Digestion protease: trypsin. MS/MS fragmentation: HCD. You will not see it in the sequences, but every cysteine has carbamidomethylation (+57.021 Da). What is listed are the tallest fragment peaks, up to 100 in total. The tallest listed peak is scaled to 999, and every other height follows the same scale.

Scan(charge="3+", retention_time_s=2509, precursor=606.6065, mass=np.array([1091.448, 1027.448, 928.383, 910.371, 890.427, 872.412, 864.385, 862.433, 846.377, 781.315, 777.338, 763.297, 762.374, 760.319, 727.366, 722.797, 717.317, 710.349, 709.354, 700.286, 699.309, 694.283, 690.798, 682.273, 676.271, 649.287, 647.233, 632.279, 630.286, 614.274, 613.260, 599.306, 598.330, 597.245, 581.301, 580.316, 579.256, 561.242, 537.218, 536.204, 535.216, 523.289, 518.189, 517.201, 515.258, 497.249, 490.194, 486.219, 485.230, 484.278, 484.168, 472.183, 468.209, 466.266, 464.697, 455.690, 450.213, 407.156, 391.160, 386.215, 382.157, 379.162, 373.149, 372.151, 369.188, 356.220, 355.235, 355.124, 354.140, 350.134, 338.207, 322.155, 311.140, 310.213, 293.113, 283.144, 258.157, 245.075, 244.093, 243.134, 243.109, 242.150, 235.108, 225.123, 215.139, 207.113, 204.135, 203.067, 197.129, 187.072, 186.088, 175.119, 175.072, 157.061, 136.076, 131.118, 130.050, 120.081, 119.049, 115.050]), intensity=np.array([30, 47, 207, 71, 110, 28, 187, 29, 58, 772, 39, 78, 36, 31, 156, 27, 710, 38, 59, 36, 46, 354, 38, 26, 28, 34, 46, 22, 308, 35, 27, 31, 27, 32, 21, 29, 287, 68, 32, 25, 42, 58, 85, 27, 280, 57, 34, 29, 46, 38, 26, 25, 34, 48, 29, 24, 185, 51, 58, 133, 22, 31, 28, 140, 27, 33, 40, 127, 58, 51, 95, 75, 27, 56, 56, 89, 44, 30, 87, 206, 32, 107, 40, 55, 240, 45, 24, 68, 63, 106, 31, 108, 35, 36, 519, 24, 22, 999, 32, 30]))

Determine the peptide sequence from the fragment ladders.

A neutral mass of 1816.798 Da follows from the precursor at m/z 606.6065 with charge 3+.

The y ions, taken from the C-terminus, build up from water plus a proton (19.018):
y1 175.119: +156.101 = R
y2 322.155: +147.036 = M(+15.99)
y3 450.213: +128.058 = Q
y4 579.256: +129.043 = E
y5 694.283: +115.027 = D
y6 781.315: +87.032 = S
y7 928.383: +147.068 = F
y8 1091.448: +163.065 = Y
Spacing between the final y ion and MH+: 726.36 = a stretch that the mass alone does not identify

From the N-terminus, the b series, with one proton (1.007) as its origin:
b2 243.134: +242.127 = a gap (could be E + L/I, or K + N, in either order)
b3 356.220: +113.086 = L/I
b4 484.278: +128.058 = Q
b(n) 727.366: +243.088 = a gap (could be D + Q, or E + N, or G + W, in either order)
b(n) 890.427: +163.061 = Y

Result: <242.127>LQ<243.088>YFSDEQM(+15.99)R, incomplete where a mass is shown. L = Leu or Ile.

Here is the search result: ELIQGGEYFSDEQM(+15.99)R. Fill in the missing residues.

242.127: EL, 242.127 by calculation
243.088: GGE, 243.086 by calculation
Total: 1816.794 Da calculated, 1816.798 Da from the precursor.

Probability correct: 0.99
Peaks accounted for:
115.050	internal GG
120.081	imm. F
136.076	imm. Y
175.072	internal SD-CO
175.119	y1
186.088	internal QG
187.072	internal GE
203.067	internal SD
207.113	internal FS-CO
215.139	a2
225.123	b2-H2O
235.108	internal FS
242.150	internal IQ
243.109	internal QGG
243.134	b2
244.093	internal GGE
258.157	y2-CH4SO
283.144	internal YF-CO
293.113	internal EY
311.140	internal YF
322.155	y2
338.207	b3-H2O
350.134	internal GEY
355.235	internal LIQ
356.220	b3
372.151	internal QGGE
382.157	y6-H2O++
386.215	y3-CH4SO
391.160	y6++
407.156	internal GGEY
450.213	y3
455.690	y7-H2O++
464.697	y7++
466.266	b4-H2O
484.278	b4
515.258	y4-CH4SO
523.289	b5-H2O
537.218	y8-H2O++
561.242	y4-H2O
579.256	y4
630.286	y5-CH4SO
676.271	y5-H2O
694.283	y5
709.354	b7-H2O
717.317	y6-CH4SO
722.797	y12-H2O++
727.366	b7
781.315	y6
862.433	a8
864.385	y7-CH4SO
872.412	b8-H2O
890.427	b8
910.371	y7-H2O
928.383	y7
1027.448	y8-CH4SO
1091.448	y8